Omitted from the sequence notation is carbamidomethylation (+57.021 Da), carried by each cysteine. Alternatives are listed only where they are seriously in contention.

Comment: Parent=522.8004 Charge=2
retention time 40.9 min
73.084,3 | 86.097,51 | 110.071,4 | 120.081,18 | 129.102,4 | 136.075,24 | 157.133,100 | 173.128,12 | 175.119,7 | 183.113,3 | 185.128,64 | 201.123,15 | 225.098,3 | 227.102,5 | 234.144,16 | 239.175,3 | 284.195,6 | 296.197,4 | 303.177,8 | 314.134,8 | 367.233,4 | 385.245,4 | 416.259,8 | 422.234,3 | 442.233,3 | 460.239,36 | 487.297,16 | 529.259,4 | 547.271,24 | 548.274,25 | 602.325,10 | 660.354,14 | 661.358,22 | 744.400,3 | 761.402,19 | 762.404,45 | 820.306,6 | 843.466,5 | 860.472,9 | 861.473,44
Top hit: AIVTLSPESK - secure
Modifications: none
Chemical formula: C46H81N11O16
Monoisotopic mass: 1043.5863 Da
Share of listed intensity explained: 61%
Cleavages seen: 6 of 9
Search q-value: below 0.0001
From protein: Large ribosomal subunit protein uL23 (rplW, A0A9R0NRA8)
Residues: 84-93
Taxon: Amycolatopsis mediterranei
Order not shown by the fragments: A1-I2, P7-E8, S9-K10
Peak annotations: [(86.10, "imm L/I"), (129.10, "y1-H2O"), (157.13, "a2"), (173.13, "internal-VT-CO"), (183.11, "internal-VT-H2O"), (185.13, "b2"), (201.12, "internal-VT"), (227.10, "internal-PE"), (234.14, "y2"), (284.20, "b3"), (314.13, "internal-SPE"), (367.23, "b4-H2O"), (385.25, "b4"), (442.23, "y4-H2O"), (460.24, "y4"), (529.26, "y5-H2O"), (547.27, "y5"), (660.35, "y6"), (761.40, "y7"), (860.47, "y8")]

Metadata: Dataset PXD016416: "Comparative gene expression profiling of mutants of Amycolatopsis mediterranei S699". The sample was taken from Amycolatopsis mediterranei S699. Experimental condition: material: cells. For digestion, trypsin was used. Mass spectrometer: Q Exactive.